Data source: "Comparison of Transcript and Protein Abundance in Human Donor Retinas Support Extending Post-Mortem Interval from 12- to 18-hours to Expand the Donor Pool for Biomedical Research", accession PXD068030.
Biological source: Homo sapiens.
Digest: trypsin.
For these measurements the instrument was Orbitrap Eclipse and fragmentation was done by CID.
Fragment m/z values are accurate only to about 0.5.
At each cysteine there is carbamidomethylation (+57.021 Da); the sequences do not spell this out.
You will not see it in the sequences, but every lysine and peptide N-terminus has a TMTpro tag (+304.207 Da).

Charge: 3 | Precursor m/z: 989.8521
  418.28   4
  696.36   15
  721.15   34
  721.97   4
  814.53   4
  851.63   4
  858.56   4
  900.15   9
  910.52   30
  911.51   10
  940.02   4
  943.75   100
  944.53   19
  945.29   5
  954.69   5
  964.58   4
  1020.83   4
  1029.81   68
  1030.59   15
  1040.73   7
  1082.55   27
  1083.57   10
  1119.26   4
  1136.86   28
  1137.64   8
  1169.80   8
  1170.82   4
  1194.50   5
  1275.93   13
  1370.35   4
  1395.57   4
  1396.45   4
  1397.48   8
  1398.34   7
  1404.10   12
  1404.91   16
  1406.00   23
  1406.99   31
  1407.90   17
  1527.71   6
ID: LYDVDGN(+0.98)GCIDRDELLTIIQAIR
Estimated confidence: 98%
Mods: deamidation on N7; Calculated monoisotopic mass: 2966.5344 Da; Mass error: +0.0 ppm; Explained intensity: 68%; Bond coverage: 9 of 22; Source protein: Guanylyl cyclase-activating protein 1 (GUCA1A, P43080); Protein positions: 98-120; Taxon: Homo sapiens; Neutral mass: 2966.534 Da
Fragment assignments: {"b1+": 418.28, "b3+": 696.36, "y12++": 721.15, "y7+": 814.53, "b13++": 900.15, "b5+": 910.52, "b5+ isotope": 911.51, "y16++": 943.75, "b14++": 964.58, "y18++": 1029.81, "y9+": 1040.73, "b7+": 1082.55, "b7+ isotope": 1083.57, "b17-H2O++": 1119.26, "y20++": 1136.86, "y10+": 1169.80, "y10+ isotope": 1170.82, "y22++": 1275.93, "b10-NH3+": 1395.57, "b10-NH3+ isotope": 1396.45, "b22++": 1397.48, "b11+": 1527.71}